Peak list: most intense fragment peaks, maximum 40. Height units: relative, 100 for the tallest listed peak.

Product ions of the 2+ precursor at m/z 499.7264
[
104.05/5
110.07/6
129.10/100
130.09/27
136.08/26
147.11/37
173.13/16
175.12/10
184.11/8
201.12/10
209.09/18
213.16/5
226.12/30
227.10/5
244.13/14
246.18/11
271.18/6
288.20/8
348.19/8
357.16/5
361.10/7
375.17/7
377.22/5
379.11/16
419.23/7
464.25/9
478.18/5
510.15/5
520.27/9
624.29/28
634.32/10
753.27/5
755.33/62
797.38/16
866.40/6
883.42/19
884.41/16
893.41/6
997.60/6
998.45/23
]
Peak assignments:
ion	m/z
M immonium	104.05
y1-H2O	129.10
y1-NH3	130.09
y1	147.11
b2-H2O	226.12
b2-NH3	227.10
b2	244.13
y2	246.18
b3-H2O	357.16
internal MC[+57.0215]S-H2O	361.10
b3	375.17
y3	377.22
internal MC[+57.0215]S	379.11
y4	464.25
internal C[+57.0215]SMV	478.18
internal MC[+57.0215]SM	510.15
y5	624.29
b6	753.27
y6	755.33
y7-NH3	866.40
y7	883.42
precursor	998.45
Top candidate: DKMC[+57.0215]SMVK, probability 99%
Modified residues: carbamidomethylation on C4
Elemental formula: C39H71N11O13S3
Monoisotopic mass: 997.4395 Da
Error: -1.2 ppm
Bond coverage: 7 of 7

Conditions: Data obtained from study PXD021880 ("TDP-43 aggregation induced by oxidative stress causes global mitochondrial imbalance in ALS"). Material from Mus musculus was analysed. Enzyme used for proteolysis: trypsin. Run on Q Exactive HF. Processing: isotope clusters collapsed and converted to charge 1; other peaks left as measured.